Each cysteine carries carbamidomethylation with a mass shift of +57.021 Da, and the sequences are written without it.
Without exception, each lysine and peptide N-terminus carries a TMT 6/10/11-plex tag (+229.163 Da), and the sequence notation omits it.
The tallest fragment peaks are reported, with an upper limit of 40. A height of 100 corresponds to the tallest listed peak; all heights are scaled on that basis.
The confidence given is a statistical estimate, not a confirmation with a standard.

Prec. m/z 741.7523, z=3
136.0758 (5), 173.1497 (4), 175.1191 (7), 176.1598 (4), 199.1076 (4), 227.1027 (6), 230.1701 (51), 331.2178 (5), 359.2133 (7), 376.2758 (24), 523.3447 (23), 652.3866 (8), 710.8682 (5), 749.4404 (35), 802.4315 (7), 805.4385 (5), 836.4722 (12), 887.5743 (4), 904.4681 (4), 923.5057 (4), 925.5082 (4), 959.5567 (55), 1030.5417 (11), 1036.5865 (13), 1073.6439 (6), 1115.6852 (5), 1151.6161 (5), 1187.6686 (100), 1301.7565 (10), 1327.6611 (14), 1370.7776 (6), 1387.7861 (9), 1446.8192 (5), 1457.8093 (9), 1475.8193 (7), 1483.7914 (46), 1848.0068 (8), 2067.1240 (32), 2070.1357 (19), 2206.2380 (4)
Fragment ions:
- 376.28: y1 +K
- 523.34: y2 +F
- 652.39: y3 +E
- 749.44: y4 +P
- 836.47: y5 +S
- 923.51: y6 +S
- 1036.59: y7 +I
- 1151.62: y8 +D
- 359.21: b1 +E
- 959.56: b5
- 1187.67: b7 +ID
- 1387.79: b9 +IS
- 331.22: a1
- 199.11: internal PE-CO
- 227.10: internal PE
- 230.17: intact tag
Suggested sequence: EGAKDIDISSPEFK (confidence 99%)
Molecular formula: C91[13C]12H166N19[15N]3O31; Matched intensity: 61%; Bond coverage: 10 of 13; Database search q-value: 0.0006; Source protein: Neuroblast differentiation-associated protein AHNAK (AHNAK, Q09666); Protein's organism: Homo sapiens; Neutral mass: 2222.235 Da; Stretches of unproven order: G2-D5

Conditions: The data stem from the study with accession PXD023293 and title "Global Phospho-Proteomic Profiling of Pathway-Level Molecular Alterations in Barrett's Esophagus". Taxonomy: Homo sapiens. Recorded for this sample: material: esophageal biopsy; multiplexed: Barrett's esophagus, paired adjacent normal and non-Barrett's control biopsies. Cleavage enzyme: trypsin. Acquisition instrument: Q Exactive HF-X. Where isotope peaks gave a fragment's charge, it was converted to its singly charged m/z.